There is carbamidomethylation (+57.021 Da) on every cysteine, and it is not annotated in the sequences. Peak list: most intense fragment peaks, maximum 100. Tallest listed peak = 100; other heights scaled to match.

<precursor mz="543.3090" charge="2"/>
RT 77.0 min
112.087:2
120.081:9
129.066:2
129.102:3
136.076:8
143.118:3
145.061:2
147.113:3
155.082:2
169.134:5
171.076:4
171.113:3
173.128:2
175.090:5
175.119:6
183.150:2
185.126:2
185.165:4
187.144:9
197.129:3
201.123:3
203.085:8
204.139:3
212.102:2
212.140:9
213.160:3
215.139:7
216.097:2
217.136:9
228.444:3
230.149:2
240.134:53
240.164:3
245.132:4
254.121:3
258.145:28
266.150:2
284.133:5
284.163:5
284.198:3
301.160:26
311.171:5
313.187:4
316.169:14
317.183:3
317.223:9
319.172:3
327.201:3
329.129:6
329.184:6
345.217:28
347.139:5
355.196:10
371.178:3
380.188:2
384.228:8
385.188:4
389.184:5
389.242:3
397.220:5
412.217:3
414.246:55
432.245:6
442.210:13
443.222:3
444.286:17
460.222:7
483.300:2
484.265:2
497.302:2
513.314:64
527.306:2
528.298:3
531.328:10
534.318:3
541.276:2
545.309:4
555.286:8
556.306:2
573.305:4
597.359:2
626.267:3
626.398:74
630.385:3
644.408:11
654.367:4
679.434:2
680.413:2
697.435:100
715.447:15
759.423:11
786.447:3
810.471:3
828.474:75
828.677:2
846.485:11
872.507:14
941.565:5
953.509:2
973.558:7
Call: not identified

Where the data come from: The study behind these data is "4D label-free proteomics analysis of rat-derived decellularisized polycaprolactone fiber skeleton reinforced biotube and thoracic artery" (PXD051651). This one is from Rattus norvegicus. The sample: material: decellularized polycaprolactone fiber reinforced biotube. The enzyme used for digestion was trypsin. Instrument: Orbitrap Fusion; fragmentation: HCD.